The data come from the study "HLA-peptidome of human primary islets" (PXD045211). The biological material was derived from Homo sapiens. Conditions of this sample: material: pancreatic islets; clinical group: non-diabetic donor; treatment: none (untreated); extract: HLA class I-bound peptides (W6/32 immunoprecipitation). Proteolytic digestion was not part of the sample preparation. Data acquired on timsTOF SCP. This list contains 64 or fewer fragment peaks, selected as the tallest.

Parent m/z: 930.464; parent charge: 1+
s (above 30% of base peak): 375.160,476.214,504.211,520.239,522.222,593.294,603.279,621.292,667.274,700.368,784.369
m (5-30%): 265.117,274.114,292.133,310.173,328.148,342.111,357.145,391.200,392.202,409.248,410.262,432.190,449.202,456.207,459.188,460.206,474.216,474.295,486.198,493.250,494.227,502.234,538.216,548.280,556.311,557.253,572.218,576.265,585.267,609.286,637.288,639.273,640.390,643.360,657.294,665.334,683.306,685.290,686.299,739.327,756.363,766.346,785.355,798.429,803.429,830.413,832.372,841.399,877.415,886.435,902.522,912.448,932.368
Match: TEGSFVYK (high, 99%)
Molecular formula: C43H63N9O14 | Monoisotopic mass: 929.4494 Da | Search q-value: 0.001 | Neutral mass: 929.457 Da | Residues whose order the peaks leave open: T1-E2
Ions assigned:
| m/z | ion |
|---|---|
| 310.173 | y2 |
| 409.248 | y3 |
| 556.311 | y4 |
| 643.360 | y5 |
| 700.368 | y6 |
| 375.160 | b4 |
| 522.222 | b5 |
| 621.292 | b6 |
| 784.369 | b7 |
| 357.145 | b4-H2O |
| 504.211 | b5-H2O |
| 603.279 | b6-H2O |
| 766.346 | b7-H2O |
| 494.227 | a5 |
| 593.294 | a6 |
| 756.363 | a7 |
| 912.448 | precursor-H2O |
| 292.133 | internal GSF |
| 391.200 | internal GSFV |